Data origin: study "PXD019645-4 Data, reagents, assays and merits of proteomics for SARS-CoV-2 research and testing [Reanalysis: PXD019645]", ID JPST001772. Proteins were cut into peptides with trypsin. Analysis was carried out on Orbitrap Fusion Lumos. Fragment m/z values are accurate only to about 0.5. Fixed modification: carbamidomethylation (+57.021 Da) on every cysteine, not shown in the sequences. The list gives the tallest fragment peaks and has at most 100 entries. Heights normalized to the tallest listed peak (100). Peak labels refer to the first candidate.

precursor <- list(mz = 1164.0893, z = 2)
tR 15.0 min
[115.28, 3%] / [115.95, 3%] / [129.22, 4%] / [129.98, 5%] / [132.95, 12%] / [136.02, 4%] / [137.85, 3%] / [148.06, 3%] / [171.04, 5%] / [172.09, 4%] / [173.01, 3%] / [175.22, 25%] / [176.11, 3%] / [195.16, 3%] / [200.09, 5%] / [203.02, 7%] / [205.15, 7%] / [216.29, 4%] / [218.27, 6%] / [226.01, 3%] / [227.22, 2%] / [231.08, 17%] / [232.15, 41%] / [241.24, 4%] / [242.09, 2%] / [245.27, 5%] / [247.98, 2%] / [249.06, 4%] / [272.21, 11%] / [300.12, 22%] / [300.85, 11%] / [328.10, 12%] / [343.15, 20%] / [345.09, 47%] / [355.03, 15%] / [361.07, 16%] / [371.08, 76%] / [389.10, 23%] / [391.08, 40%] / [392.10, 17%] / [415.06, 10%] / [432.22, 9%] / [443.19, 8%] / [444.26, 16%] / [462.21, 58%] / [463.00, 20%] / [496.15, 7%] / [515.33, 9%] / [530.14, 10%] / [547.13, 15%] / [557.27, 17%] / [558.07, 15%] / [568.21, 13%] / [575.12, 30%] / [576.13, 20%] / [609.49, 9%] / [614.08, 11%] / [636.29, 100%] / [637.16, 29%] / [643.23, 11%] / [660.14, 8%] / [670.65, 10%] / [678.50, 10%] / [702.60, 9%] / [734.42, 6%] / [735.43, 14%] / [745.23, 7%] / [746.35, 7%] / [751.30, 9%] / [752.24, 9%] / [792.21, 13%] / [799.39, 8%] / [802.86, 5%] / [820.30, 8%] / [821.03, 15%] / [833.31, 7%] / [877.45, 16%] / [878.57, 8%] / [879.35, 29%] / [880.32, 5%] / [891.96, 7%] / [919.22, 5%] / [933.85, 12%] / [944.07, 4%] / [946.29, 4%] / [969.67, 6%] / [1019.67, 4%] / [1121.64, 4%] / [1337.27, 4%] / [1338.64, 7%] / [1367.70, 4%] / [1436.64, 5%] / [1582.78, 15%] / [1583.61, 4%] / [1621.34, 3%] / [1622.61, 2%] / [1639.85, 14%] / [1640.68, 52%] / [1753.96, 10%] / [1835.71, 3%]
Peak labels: 136.02 [imm Y] | 175.22 [y1] | 203.02 [a2] | 231.08 [b2] | 328.10 [y3-NH3] | 345.09 [y3] | 391.08 [b3] | 444.26 [b4-H2O] | 462.21 [b4] | 547.13 [a5] | 557.27 [b5-H2O] | 575.12 [b5] | 609.49 [y10-H2O++] | 636.29 [y5] | 637.16 [y5 isotope] | 734.42 [y6-NH3] | 745.23 [b7] | 751.30 [y6] | 792.21 [y13++] | 820.30 [y14++] | 877.45 [y15++] | 879.35 [y7] | 880.32 [y7 isotope] | 1582.78 [y13] | 1583.61 [y13 isotope] | 1639.85 [y14]
Putative peptide: TECALLGFVTDLKQDYQAVR
Probability: 0.99
Monoisotopic mass: 2326.1627 Da | Intensity explained: 43% | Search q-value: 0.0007 | Measured neutral mass: 2326.164 Da | Residues whose order the peaks leave open: T1-E2, F8-K13, Y16-Q17, A18-V19